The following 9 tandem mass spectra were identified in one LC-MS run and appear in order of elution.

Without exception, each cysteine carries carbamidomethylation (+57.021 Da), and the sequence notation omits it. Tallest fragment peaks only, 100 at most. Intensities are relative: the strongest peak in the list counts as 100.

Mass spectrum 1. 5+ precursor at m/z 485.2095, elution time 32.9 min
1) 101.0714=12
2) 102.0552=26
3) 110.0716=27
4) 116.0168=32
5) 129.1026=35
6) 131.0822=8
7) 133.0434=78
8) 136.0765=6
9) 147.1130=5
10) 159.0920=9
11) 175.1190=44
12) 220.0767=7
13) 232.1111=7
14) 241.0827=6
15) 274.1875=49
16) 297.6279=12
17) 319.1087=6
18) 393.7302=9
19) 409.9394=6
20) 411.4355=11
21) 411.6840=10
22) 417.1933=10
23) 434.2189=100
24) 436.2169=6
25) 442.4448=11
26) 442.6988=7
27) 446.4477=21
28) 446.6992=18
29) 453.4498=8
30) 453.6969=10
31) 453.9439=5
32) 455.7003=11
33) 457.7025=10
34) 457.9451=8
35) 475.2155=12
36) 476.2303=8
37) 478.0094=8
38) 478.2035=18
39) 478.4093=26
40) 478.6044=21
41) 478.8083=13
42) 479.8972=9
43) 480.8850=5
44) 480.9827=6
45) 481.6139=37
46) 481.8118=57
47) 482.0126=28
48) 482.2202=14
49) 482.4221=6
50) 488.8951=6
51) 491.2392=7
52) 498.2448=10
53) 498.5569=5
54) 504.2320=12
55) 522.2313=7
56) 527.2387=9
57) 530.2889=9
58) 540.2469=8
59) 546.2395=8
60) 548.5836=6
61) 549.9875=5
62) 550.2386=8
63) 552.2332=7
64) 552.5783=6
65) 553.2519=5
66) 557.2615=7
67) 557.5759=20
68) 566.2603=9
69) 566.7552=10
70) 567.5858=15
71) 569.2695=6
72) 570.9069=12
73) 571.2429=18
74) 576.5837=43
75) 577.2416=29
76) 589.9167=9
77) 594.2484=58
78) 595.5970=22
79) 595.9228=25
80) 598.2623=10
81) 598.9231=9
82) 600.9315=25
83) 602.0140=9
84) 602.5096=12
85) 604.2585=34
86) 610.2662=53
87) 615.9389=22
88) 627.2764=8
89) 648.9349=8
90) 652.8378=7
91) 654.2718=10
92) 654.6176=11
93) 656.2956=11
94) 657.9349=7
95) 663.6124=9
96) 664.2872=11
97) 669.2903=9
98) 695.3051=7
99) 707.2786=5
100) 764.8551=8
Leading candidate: CSAHSRPNVCNRACGTCCVR [99%]
Modified residues: only the fixed ones | Precursor mass error: +0.9 ppm | Order not shown by the fragments: C1-A3, S5-N8, N11-A13
Peak identities:
m/z 175.1190: y1
m/z 274.1875: y2
m/z 434.2189: y3
m/z 594.2484: y4
m/z 297.6279: y4^2
m/z 695.3051: y5
m/z 627.2764: y10^2
m/z 707.2786: y11^2
m/z 656.2956: y16^3
m/z 319.1087: b3
m/z 455.7003: b8^2
m/z 504.2320: b13^3
m/z 557.5759: b14^3
m/z 576.5837: b15^3
m/z 610.2662: b16^3
m/z 663.6124: b17^3
m/z 417.1933: y3-17
m/z 446.6992: b8-18^2
m/z 133.0434: a1
m/z 220.0767: a2
m/z 481.6139: precursor-18^5
m/z 481.8118: precursor-17^5
m/z 110.0716: Imm-H
m/z 482.0126: precursor-17^5+i

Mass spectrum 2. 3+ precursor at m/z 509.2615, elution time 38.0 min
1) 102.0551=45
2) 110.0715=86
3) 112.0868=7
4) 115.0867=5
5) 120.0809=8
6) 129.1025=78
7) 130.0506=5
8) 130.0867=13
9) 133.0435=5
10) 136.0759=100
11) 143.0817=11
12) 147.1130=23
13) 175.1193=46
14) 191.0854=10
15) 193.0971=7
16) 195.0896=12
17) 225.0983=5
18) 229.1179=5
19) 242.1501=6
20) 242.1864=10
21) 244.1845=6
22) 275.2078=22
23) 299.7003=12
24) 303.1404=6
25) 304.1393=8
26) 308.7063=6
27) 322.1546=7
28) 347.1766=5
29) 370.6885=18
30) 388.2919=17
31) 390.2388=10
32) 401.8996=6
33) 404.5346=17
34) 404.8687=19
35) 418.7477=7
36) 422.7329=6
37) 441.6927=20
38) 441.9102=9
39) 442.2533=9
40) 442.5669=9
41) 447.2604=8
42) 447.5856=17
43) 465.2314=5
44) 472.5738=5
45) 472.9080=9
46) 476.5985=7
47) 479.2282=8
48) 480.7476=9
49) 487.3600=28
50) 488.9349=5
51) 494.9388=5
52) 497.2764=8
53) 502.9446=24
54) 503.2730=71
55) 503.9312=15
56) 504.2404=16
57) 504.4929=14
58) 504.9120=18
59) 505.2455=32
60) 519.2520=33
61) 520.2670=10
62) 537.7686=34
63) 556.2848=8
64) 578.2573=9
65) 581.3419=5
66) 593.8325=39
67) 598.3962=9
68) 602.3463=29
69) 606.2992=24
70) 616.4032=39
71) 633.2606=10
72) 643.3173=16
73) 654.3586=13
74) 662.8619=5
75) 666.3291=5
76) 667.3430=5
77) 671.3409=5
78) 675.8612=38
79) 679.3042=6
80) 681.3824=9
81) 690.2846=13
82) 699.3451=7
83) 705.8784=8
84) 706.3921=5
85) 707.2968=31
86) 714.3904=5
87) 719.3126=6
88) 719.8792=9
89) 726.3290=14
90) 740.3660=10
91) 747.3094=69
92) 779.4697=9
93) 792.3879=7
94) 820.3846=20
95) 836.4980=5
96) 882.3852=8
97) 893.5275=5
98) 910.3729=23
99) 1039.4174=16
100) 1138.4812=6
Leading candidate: SMREEGGYEVIKK [99%]
Modified residues: none | Precursor mass error: +1.3 ppm | Order not shown by the fragments: R3-E5
Peak identities:
m/z 147.1130: y1
m/z 275.2078: y2
m/z 388.2919: y3
m/z 487.3600: y4
m/z 244.1845: y4^2
m/z 616.4032: y5
m/z 308.7063: y5^2
m/z 779.4697: y6
m/z 390.2388: y6^2
m/z 836.4980: y7
m/z 418.7477: y7^2
m/z 447.2604: y8^2
m/z 654.3586: y11^2
m/z 719.8792: y12^2
m/z 633.2606: b5
m/z 690.2846: b6
m/z 747.3094: b7
m/z 910.3729: b8
m/z 1039.4174: b9
m/z 1138.4812: b10
m/z 129.1025: y1-18
m/z 130.0867: y1-17
m/z 598.3962: y5-18
m/z 299.7003: y5-18^2
m/z 503.2730: y9-17^2
m/z 191.0854: a2
m/z 719.3126: a7
m/z 102.0551: Imm-E
m/z 112.0868: Imm-R-17
m/z 136.0759: Imm-Y
Probable co-eluting peptide: YREEELHNLRGDGTGER, 4+, precursor 508.50. Ions: y1 175.1193, y5 519.2520, b4 578.2573, b5 707.2968, b6 820.3846

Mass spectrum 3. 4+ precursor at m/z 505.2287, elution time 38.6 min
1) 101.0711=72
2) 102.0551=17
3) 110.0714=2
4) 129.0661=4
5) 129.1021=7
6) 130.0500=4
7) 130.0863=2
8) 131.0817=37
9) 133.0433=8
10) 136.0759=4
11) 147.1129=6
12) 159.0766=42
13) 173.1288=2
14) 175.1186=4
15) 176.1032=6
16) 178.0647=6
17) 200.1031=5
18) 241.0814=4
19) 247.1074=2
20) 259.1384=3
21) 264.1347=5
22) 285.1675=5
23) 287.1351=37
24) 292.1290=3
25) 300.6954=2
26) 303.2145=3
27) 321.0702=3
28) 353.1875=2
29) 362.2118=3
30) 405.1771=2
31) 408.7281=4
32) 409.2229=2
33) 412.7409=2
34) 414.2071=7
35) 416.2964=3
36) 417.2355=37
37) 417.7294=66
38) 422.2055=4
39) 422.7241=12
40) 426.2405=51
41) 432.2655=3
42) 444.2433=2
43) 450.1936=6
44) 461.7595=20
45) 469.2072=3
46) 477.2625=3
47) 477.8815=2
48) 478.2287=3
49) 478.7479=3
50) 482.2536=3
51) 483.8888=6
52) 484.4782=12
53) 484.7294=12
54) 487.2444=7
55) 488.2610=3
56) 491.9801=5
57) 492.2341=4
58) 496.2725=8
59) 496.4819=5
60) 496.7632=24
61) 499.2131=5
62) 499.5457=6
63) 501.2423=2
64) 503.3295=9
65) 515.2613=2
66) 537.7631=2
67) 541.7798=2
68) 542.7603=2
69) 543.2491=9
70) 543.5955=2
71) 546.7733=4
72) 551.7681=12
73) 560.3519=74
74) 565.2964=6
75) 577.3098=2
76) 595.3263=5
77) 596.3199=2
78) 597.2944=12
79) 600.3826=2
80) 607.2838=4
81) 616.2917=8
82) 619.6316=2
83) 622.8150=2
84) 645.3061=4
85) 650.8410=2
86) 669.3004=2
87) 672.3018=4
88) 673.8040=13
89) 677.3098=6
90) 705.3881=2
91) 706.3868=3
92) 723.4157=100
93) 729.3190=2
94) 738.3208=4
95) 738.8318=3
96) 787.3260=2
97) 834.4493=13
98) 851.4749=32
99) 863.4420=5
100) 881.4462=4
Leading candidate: RQEEEDEEEPTRWER [90%]
Modified residues: none | Precursor mass error: +4.1 ppm | Order not shown by the fragments: R1-Q2, P10-E14
Peak identities:
m/z 175.1186: y1
m/z 422.7241: y6^2
m/z 487.2444: y7^2
m/z 551.7681: y8^2
m/z 616.2917: y9^2
m/z 673.8040: y10^2
m/z 738.3208: y11^2
m/z 285.1675: b2
m/z 414.2071: b3
m/z 543.2491: b4
m/z 672.3018: b5
m/z 787.3260: b6
m/z 287.1351: y2-17
m/z 542.7603: y8-18^2
m/z 607.2838: y9-18^2
m/z 729.3190: y11-18^2
m/z 101.0711: Imm-Q
m/z 102.0551: Imm-E

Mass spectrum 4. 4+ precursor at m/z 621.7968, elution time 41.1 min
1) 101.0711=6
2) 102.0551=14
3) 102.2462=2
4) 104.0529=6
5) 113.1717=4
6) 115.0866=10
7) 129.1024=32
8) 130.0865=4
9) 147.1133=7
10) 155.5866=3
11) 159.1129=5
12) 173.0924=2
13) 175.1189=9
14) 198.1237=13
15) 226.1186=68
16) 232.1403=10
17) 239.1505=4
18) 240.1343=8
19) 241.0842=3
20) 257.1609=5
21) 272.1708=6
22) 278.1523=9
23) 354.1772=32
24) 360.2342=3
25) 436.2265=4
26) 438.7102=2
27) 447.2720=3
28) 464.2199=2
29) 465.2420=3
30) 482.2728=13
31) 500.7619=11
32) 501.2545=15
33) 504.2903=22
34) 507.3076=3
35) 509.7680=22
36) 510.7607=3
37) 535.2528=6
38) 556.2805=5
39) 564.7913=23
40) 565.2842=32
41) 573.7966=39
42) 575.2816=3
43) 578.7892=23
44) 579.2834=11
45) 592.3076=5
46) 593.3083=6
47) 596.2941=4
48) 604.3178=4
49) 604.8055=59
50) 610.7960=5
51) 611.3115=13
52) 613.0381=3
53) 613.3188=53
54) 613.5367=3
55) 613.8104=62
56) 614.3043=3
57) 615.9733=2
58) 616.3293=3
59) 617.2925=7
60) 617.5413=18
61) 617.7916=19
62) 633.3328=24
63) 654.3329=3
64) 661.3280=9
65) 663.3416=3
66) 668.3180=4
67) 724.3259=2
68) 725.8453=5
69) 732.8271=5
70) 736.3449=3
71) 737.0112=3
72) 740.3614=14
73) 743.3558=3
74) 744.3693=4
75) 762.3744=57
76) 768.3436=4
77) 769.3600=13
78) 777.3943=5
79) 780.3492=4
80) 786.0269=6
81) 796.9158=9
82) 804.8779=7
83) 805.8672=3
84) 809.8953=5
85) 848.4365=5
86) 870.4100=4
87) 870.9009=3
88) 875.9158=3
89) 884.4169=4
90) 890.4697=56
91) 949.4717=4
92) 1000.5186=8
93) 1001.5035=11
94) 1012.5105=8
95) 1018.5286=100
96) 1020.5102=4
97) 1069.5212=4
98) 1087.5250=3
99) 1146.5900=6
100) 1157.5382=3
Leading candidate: KEETKEMASETAEATANKAGEMK [90%]
Modified residues: none | Precursor mass error: +2.5 ppm | Order not shown by the fragments: E2-K5, G20-E21
Peak identities:
m/z 147.1133: y1
m/z 278.1523: y2
m/z 464.2199: y4
m/z 535.2528: y5
m/z 663.3416: y6
m/z 777.3943: y7
m/z 848.4365: y8
m/z 949.4717: y9
m/z 1020.5102: y10
m/z 510.7607: y10^2
m/z 575.2816: y11^2
m/z 610.7960: y12^2
m/z 661.3280: y13^2
m/z 725.8453: y14^2
m/z 769.3600: y15^2
m/z 804.8779: y16^2
m/z 870.4100: y17^2
m/z 786.0269: y22^3
m/z 616.3293: b5
m/z 438.7102: b7^2
m/z 668.3180: b12^2
m/z 732.8271: b13^2
m/z 768.3436: b14^2
m/z 736.3449: b21^3
m/z 129.1024: y1-18
m/z 130.0865: y1-17
m/z 240.1343: b2-18
m/z 724.3259: b13-17^2
m/z 617.2925: precursor-18^4
m/z 617.5413: precursor-17^4
m/z 102.0551: Imm-E
m/z 104.0529: Imm-M
m/z 617.7916: precursor-17^4+i

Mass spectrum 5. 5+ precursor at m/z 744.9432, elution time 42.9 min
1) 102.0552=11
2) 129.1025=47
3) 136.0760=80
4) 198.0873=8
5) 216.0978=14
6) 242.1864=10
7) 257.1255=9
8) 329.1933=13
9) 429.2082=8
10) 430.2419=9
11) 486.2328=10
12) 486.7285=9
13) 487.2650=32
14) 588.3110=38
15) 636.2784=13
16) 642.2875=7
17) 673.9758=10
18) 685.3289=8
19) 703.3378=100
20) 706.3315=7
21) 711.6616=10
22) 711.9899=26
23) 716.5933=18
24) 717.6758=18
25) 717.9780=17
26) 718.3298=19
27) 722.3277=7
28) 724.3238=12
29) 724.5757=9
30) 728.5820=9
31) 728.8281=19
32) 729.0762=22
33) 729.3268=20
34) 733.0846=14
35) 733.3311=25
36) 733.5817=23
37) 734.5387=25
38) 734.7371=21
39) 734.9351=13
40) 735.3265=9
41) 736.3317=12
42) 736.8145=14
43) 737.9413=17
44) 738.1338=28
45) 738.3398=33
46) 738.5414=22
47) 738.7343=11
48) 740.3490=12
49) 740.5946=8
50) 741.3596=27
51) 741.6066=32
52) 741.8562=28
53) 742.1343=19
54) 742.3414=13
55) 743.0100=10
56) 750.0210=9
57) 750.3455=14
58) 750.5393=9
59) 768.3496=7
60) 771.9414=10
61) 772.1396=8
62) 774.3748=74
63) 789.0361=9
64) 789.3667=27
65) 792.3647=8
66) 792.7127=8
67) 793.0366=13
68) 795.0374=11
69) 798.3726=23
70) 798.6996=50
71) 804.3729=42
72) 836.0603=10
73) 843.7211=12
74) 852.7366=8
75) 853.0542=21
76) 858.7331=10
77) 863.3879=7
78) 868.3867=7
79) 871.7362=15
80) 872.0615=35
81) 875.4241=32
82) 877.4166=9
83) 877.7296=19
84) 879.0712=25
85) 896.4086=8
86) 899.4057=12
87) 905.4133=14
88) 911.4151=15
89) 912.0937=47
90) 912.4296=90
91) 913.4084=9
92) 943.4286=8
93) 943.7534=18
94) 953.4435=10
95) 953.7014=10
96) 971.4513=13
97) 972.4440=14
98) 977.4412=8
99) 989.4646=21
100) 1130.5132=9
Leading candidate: QQHGTTGGYAGDTGRQHGNIGGPYYGTNTADTGTGPR [90%]
Modified residues: none | Precursor mass error: +2.7 ppm | Order not shown by the fragments: H3-G18, N19-G22, G35-R37
Peak identities:
m/z 329.1933: y3
m/z 430.2419: y4
m/z 487.2650: y5
m/z 588.3110: y6
m/z 703.3378: y7
m/z 774.3748: y8
m/z 875.4241: y9
m/z 989.4646: y10
m/z 257.1255: b2
m/z 905.4133: b18^2
m/z 717.6758: b22^3
m/z 750.0210: b23^3
m/z 804.3729: b24^3
m/z 858.7331: b25^3
m/z 877.7296: b26^3
m/z 911.4151: b27^3
m/z 685.3289: y7-18
m/z 429.2082: y9-18^2
m/z 971.4513: y10-18
m/z 972.4440: y10-17
m/z 486.2328: y10-18^2
m/z 486.7285: y10-17^2
m/z 1130.5132: y12-17
m/z 728.8281: y14-17^2
m/z 636.2784: b6-17
m/z 735.3265: b15-18^2
m/z 868.3867: b17-17^2
m/z 896.4086: b18-18^2
m/z 198.0873: int TGG-18
m/z 216.0978: int TGG
m/z 136.0760: Imm-Y
m/z 729.3268: y14-17^2+i

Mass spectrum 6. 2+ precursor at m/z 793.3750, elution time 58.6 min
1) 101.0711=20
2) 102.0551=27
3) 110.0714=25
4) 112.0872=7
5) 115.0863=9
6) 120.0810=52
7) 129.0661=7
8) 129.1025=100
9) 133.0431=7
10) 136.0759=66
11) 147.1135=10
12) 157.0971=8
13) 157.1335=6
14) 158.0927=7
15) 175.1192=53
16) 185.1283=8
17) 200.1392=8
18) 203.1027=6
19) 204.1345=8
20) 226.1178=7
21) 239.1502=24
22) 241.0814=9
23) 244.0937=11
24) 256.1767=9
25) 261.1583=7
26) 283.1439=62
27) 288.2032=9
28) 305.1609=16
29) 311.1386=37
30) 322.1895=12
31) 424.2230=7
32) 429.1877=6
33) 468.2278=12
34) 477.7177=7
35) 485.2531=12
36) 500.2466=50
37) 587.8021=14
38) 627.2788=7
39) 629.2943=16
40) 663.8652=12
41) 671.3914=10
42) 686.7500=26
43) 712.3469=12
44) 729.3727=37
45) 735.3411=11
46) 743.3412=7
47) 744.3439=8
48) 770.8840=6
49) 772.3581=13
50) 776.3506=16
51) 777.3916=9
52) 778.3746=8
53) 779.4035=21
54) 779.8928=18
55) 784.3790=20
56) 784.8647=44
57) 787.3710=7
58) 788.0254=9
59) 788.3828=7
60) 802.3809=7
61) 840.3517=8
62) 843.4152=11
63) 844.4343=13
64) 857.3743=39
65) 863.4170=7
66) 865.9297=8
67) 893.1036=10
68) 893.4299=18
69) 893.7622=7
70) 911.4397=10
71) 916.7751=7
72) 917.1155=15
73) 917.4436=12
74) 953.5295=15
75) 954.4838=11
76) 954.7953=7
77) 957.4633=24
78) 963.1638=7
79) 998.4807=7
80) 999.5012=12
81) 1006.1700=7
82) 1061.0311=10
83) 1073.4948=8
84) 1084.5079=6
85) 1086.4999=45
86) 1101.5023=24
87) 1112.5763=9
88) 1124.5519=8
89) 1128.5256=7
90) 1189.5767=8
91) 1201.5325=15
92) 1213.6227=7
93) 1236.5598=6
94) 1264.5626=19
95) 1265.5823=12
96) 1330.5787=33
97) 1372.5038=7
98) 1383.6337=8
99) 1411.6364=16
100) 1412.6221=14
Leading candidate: VREDENNPFYFR [99%]
Modified residues: none | Precursor mass error: +2.1 ppm | Order not shown by the fragments: V1-R2
Peak identities:
m/z 175.1192: y1
m/z 322.1895: y2
m/z 485.2531: y3
m/z 729.3727: y5
m/z 843.4152: y6
m/z 957.4633: y7
m/z 1086.4999: y8
m/z 1201.5325: y9
m/z 1330.5787: y10
m/z 256.1767: b2
m/z 500.2466: b4
m/z 629.2943: b5
m/z 743.3412: b6
m/z 857.3743: b7
m/z 429.1877: b7^2
m/z 477.7177: b8^2
m/z 1101.5023: b9
m/z 1264.5626: b10
m/z 1411.6364: b11
m/z 158.0927: y1-17
m/z 305.1609: y2-17
m/z 468.2278: y3-17
m/z 712.3469: y5-17
m/z 239.1502: b2-17
m/z 840.3517: b7-17
m/z 1236.5598: a10
m/z 1383.6337: a11
m/z 784.3790: precursor-18^2
m/z 784.8647: precursor-17^2
m/z 244.0937: int EN
m/z 283.1439: int FY-28
m/z 311.1386: int FY
m/z 102.0551: Imm-E
m/z 112.0872: Imm-R-17
m/z 120.0810: Imm-F
m/z 136.0759: Imm-Y

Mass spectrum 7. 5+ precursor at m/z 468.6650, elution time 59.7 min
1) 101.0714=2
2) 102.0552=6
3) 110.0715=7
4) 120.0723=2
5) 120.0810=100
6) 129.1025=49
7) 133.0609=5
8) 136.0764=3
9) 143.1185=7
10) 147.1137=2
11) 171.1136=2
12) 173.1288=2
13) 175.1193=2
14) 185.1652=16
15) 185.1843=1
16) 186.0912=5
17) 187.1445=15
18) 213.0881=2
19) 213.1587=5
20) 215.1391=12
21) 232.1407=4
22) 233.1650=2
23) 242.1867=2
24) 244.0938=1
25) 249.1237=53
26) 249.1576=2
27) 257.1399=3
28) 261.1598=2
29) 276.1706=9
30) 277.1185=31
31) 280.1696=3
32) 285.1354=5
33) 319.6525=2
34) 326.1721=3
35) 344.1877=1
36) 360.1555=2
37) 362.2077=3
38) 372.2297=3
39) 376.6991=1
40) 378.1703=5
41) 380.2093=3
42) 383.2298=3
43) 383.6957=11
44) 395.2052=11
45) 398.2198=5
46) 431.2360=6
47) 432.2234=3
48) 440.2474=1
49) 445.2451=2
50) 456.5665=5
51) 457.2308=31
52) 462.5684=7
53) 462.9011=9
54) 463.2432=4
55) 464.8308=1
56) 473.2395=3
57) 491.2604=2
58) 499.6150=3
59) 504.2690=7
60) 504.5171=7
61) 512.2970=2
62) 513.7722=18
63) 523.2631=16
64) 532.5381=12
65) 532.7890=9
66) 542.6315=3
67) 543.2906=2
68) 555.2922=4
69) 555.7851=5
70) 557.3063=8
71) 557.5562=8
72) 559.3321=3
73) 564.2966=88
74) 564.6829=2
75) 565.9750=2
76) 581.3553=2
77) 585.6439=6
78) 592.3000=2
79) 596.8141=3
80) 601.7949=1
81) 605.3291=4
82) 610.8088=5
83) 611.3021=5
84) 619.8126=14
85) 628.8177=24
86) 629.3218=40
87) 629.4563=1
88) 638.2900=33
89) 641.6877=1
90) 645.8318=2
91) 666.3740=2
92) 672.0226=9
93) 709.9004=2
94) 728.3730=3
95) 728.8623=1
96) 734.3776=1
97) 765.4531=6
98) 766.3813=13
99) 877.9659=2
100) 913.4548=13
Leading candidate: LVIKMEESRPGAVADALKAANR [90%]
Modified residues: none | Precursor mass error: +4.1 ppm | Order not shown by the fragments: L1-V2, S8-D15, A16-L17, A19-N21
Peak identities:
m/z 175.1193: y1
m/z 431.2360: y4
m/z 559.3321: y5
m/z 280.1696: y5^2
m/z 372.2297: y7^2
m/z 499.6150: y15^3
m/z 542.6315: y16^3
m/z 877.9659: y17^2
m/z 585.6439: y17^3
m/z 629.3218: y18^3
m/z 672.0226: y19^3
m/z 213.1587: b2
m/z 185.1652: a2
m/z 102.0552: Imm-E

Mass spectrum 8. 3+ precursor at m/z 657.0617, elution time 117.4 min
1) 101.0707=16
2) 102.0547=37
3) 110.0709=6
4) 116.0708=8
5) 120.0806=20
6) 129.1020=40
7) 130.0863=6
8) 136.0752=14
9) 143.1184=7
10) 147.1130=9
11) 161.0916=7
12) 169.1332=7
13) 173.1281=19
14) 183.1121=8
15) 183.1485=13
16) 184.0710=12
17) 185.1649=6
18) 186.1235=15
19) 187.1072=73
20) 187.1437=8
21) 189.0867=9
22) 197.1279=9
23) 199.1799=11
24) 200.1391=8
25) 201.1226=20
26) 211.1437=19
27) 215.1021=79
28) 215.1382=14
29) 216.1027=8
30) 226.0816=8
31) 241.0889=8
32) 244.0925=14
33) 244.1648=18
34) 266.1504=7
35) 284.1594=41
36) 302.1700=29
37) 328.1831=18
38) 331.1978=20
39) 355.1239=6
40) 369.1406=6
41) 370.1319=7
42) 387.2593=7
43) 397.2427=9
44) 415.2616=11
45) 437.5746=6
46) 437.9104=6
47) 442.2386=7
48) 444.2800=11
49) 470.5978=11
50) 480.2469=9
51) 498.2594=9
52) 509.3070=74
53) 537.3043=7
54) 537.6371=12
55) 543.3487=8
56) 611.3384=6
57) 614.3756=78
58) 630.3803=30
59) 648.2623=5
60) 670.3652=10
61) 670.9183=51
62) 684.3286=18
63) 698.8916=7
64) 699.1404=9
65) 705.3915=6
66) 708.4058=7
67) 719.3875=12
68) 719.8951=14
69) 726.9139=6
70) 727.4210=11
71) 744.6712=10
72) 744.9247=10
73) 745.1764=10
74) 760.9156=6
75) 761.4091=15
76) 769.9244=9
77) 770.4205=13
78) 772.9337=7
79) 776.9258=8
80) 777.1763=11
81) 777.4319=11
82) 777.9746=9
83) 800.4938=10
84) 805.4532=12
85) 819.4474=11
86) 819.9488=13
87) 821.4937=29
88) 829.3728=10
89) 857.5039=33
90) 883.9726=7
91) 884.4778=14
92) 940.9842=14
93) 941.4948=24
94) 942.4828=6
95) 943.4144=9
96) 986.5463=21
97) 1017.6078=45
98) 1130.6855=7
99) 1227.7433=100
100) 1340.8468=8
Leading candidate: DVISTIIPLPVIKELYR [99%]
Modified residues: none | Precursor mass error: -1.4 ppm | Order not shown by the fragments: D1-V2, T5-I6, P10-V11, K13-R17
Peak identities:
m/z 708.4058: y5
m/z 821.4937: y6
m/z 1017.6078: y8
m/z 509.3070: y8^2
m/z 1130.6855: y9
m/z 1227.7433: y10
m/z 614.3756: y10^2
m/z 1340.8468: y11
m/z 670.9183: y11^2
m/z 777.9746: y13^2
m/z 215.1021: b2
m/z 328.1831: b3
m/z 498.2594: b5-18
m/z 611.3384: b6-18
m/z 187.1072: a2
m/z 284.1594: int IST-18
m/z 302.1700: int IST
m/z 102.0547: Imm-E
m/z 136.0752: Imm-Y
Probable co-eluting peptide: LRSPDDERKQIVTVEGGLSVISPK, 4+, precursor 656.61. Ions: y1 147.1130, y2 244.1648, y3 331.1978, y4 444.2800, y5 543.3487, y6 630.3803, b6 684.3286, y9 857.5039, y10 986.5463

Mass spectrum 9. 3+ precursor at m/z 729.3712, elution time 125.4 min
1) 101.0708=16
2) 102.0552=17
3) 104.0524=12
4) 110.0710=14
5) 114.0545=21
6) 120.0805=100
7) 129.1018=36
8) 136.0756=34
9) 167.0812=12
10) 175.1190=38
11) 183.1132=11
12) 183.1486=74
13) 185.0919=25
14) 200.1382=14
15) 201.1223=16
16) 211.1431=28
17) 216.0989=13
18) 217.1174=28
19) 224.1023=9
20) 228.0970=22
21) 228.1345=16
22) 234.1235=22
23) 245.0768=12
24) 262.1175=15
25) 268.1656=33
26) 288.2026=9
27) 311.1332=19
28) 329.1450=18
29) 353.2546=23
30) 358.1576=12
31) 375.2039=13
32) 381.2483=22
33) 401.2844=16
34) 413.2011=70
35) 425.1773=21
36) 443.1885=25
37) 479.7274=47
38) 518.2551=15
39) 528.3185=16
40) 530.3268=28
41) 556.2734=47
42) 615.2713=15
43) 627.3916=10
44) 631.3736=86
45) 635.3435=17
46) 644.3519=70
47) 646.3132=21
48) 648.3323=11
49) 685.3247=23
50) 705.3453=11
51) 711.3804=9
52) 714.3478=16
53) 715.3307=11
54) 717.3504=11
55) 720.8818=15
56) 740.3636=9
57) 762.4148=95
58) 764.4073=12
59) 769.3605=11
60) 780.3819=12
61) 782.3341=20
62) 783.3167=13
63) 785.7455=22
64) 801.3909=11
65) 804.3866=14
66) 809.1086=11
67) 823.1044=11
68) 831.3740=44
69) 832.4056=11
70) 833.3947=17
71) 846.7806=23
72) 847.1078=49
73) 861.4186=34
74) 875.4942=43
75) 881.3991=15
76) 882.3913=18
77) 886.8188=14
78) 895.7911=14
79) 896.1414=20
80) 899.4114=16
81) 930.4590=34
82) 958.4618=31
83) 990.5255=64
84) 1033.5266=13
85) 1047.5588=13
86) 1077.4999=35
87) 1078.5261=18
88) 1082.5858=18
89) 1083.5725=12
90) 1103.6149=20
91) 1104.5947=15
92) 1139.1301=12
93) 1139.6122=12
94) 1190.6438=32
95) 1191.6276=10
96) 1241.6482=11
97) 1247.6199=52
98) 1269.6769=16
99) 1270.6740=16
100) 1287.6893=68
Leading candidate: [+42.0106]-ANTNLEDVPSLDLMTELLR [99%]
Modified residues: acetylation on the N-terminus | Precursor mass error: -0.9 ppm | Order not shown by the fragments: E6-V8
Peak identities:
m/z 175.1190: y1
m/z 288.2026: y2
m/z 401.2844: y3
m/z 530.3268: y4
m/z 631.3736: y5
m/z 762.4148: y6
m/z 875.4942: y7
m/z 990.5255: y8
m/z 1103.6149: y9
m/z 1190.6438: y10
m/z 1287.6893: y11
m/z 644.3519: y11^2
m/z 114.0545: b1
m/z 228.0970: b2
m/z 329.1450: b3
m/z 443.1885: b4
m/z 556.2734: b5
m/z 899.4114: b8
m/z 1269.6769: y11-18
m/z 1270.6740: y11-17
m/z 635.3435: y11-18^2
m/z 311.1332: b3-18
m/z 425.1773: b4-18
m/z 782.3341: b7-18
m/z 783.3167: b7-17
m/z 881.3991: b8-18
m/z 882.3913: b8-17
m/z 358.1576: int LED
m/z 413.2011: int PSLD
m/z 102.0552: Imm-E
m/z 104.0524: Imm-M

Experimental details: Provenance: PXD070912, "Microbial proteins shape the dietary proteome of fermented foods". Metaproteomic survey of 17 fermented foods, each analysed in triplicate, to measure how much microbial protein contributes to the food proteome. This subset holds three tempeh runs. Digestion protease: trypsin. Spectra from Orbitrap Exploris 480, fragmentation method HCD.